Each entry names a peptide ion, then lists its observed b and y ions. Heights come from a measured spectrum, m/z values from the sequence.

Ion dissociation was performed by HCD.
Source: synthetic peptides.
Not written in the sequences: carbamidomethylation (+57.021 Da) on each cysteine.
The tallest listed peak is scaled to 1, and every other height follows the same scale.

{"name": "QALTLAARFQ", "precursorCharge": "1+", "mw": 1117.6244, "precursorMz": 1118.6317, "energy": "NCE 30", "moz": [294.145,313.187,414.235,598.356,825.494,972.562,990.573], "intensity": [0.16,0.22,0.33,0.39,1.00,0.68,0.88], "label": ["y2","b3","b4","b6","b8","b9","y9"]}

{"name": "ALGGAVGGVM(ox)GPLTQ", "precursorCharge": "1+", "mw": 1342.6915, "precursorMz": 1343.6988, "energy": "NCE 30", "moz": [147.076,248.124,370.208,458.261,469.277,515.282,526.298,583.320,662.318,682.388,761.386,818.408,829.424,875.429,886.445,974.498,1096.582,1159.578,1197.630], "intensity": [0.06,0.44,0.27,0.85,0.29,0.89,0.12,0.39,1.00,0.37,0.12,0.14,0.33,0.52,0.22,0.17,0.14,0.11,0.11], "label": ["y1","y2","b5","y4","b6","y5","b7","b8","y6","b9","y7","y8","b10","y9","b11","y10","b13","y13","b14"]}

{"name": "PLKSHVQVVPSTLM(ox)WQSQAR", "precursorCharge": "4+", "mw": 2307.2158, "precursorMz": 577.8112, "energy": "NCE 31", "moz": [175.119,211.144,246.156,374.215,388.196,395.732,445.266,461.247,461.714,494.801,518.256,543.327,563.330,586.843,589.305,637.367,662.398,688.363,693.909,767.427,775.385,889.525,922.420,988.594,1273.726], "intensity": [0.15,0.06,0.06,0.07,0.04,0.09,0.24,0.70,0.10,0.45,0.03,0.09,0.06,0.10,0.57,0.27,0.07,0.06,0.14,0.11,1.00,0.12,0.20,0.46,0.03], "label": ["y1","b2","y2","y3","y6++","b7++","b8++","y4","y7++","b9++","y8++","b10++","b5","b11++","y5","b12++","b6","b18+++","b13++","b14++","y6","b8","y7","b9","b12"]}